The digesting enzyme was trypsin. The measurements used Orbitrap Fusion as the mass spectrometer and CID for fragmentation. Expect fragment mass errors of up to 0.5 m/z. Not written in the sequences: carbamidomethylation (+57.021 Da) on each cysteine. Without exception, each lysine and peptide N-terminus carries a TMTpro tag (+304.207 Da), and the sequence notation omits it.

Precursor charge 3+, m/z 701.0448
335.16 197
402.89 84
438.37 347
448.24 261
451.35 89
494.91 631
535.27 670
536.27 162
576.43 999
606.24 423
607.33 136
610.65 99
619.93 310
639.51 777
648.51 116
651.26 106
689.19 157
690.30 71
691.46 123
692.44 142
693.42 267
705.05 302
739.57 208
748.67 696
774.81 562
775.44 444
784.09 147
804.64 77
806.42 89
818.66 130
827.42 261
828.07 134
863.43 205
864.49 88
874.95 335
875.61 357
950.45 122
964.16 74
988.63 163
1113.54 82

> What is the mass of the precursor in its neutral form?
M = (m/z − 1.00728) × 3 = 2100.113 Da.

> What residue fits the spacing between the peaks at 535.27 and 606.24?
Observed 70.97, residue mass 71.04, matched to alanine (A).

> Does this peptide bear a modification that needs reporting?
None.

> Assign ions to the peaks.
335.16 [y2] | 448.24 [y3] | 535.27 [y4] | 606.24 [y5] | 693.42 [y6] | 806.42 [y7] | 863.43 [y8] | 950.45 [y9] | 1113.54 [y10] | 691.46 [b4] | 804.64 [b5] | 402.89 [b5++] | 875.61 [b6] | 438.37 [b6++] | 988.63 [b7] | 494.91 [b7++] | 576.43 [b8++] | 619.93 [b9++] | 648.51 [b10++] | 705.05 [b11++] | 748.67 [b12++] | 784.09 [b13++] | 827.42 [b14++] | 964.16 [b16++] | 639.51 [b10-H2O++] | 739.57 [b12-H2O++] | 818.66 [b14-H2O++] | 874.95 [b15-H2O++] | 536.27 [y4 iso1] | 607.33 [y5 iso1] | 864.49 [y8 iso1]

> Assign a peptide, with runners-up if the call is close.
TDGILALYSGLSASLCR - 0.99